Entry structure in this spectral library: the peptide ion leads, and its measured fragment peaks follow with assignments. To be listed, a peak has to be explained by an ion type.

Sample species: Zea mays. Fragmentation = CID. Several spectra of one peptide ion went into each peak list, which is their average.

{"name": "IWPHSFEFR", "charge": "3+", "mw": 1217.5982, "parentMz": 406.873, "mz_values": [322.181, 402.688, 411.690, 451.218, 460.217, 598.289, 599.284, 667.312, 685.320, 822.376, 919.431], "intensity_values": [155, 56, 230, 112, 93, 262, 80, 96, 1000, 450, 181], "assignment": ["y(2)", "y(6)-H2O++", "y(6)++", "y(3)", "y(7)++", "y(4)", "y(4) isotope", "y(5)-H2O", "y(5)", "y(6)", "y(7)"]}
Reliability: firm

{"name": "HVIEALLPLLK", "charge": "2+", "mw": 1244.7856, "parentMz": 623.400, "mz_values": [209.135, 237.130, 260.191, 350.214, 470.326, 479.254, 550.289, 583.408, 635.374, 663.372, 696.492, 748.462, 767.529, 776.453, 873.500, 896.570, 986.590, 1009.653, 1108.720], "intensity_values": [213, 266, 121, 129, 723, 101, 306, 154, 124, 673, 114, 128, 214, 852, 76, 331, 152, 1000, 194], "assignment": ["a(2)", "b(2)", "y(2)", "b(3)", "y(4)", "b(4)", "b(5)", "y(5)", "a(6)", "b(6)", "y(6)", "a(7)", "y(7)", "b(7)", "b(8)", "y(8)", "b(9)", "y(9)", "y(10)"]}
Reliability: firm

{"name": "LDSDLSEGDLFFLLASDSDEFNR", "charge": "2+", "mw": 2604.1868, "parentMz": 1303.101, "mz_values": [289.154, 544.246, 565.263, 613.262, 631.274, 767.324, 882.358, 914.402, 932.377, 969.403, 1017.467, 1040.413, 1045.461, 1192.518], "intensity_values": [386, 319, 495, 379, 330, 941, 625, 393, 1000, 425, 316, 930, 284, 312], "assignment": ["y(2)", "b(5)", "y(4)", "b(6)-H2O", "b(6)", "y(6)", "y(7)", "y(16)-H2O++", "b(9)", "y(8)", "a(10)", "y(9)", "b(10)", "b(11)"]}
Reliability: firm

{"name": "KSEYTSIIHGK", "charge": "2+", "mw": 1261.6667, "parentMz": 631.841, "mz_values": [308.164, 327.164, 341.190, 345.164, 454.274, 508.224, 567.778, 622.828, 623.320, 654.383, 755.430, 791.381, 809.398, 905.479, 918.490, 922.486, 1047.534, 1059.520, 1134.566], "intensity_values": [93, 107, 366, 90, 110, 252, 145, 236, 131, 216, 1000, 93, 248, 95, 510, 428, 288, 300, 477], "assignment": ["int. IHG", "b(3)-H2O", "y(3)", "b(3)", "y(4)", "b(4)", "y(10)++", "p-H2O++", "p-NH3++", "y(6)", "y(7)", "b(7)-H2O", "b(7)", "b(8)-NH3", "y(8)", "b(8)", "y(9)", "b(9)", "y(10)"]}
Reliability: firm